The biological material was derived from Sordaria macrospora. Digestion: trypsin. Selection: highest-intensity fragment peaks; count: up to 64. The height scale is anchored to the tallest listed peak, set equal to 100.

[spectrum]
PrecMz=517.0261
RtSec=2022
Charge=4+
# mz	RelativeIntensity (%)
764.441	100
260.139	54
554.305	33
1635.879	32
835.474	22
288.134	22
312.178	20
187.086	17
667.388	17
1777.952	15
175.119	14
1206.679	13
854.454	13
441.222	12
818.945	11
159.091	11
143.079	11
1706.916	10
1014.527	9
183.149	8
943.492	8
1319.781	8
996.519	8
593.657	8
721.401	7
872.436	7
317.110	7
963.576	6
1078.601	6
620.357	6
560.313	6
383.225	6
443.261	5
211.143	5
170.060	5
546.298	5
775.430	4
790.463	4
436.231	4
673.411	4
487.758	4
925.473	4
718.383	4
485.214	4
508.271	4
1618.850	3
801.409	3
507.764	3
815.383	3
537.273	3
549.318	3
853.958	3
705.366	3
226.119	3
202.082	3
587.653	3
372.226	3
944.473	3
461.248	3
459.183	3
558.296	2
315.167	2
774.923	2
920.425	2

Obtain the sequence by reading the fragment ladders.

Precursor (4+) at m/z 517.0261: neutral mass 2064.075 Da.

Beginning at water plus a proton (19.018), read the y ions from the C-terminus:
y1 175.119: +156.101 = R
y2 312.178: +137.059 = H
y3 441.222: +129.044 = E
y4 554.305: +113.083 = L/I
y5 667.388: +113.083 = L/I
y6 764.441: +97.053 = P
y7 835.474: +71.033 = A
y8 963.576: +128.102 = K
y9 1078.601: +115.025 = D
y11 1319.781: +241.180 = a gap that could be K + L/I
y ion 1635.879: +316.098 = residues left unassigned
y ion 1706.916: +71.037 = A
y ion 1777.952: +71.036 = A
Final y -> MH+: 287.13 = a gap that could be M + R, or T + W

The steps fix {287.13}AA{316.098}{241.180}DKAPLLEHR, where a mass stands for residues that they leave open. Any L could be I.

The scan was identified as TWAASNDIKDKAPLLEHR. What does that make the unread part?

287.13 = TW (calculated 287.127)
316.098 = SND (calculated 316.102)
241.180 = IK (calculated 241.179)
The peptide's calculated mass is 2064.075 Da.

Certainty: high, 99%
Ion assignments: {"175.119": "y1", "312.178": "y2", "441.222": "y3", "554.305": "y4", "667.388": "y5", "764.441": "y6", "835.474": "y7", "963.576": "y8", "1078.601": "y9", "1319.781": "y11", "774.923": "y13(2+)", "1635.879": "y14", "1706.916": "y15", "853.958": "y15(2+)", "1777.952": "y16", "288.134": "b2", "537.273": "y4-17", "1618.850": "y14-17", "260.139": "a2", "183.149": "int. PL-28", "202.082": "int. SN", "211.143": "int. PL", "315.167": "int. DKA", "317.110": "int. SND", "372.226": "int. KDK", "443.261": "int. KDKA", "159.091": "W immonium", "775.430": "y13(2+) M+1"}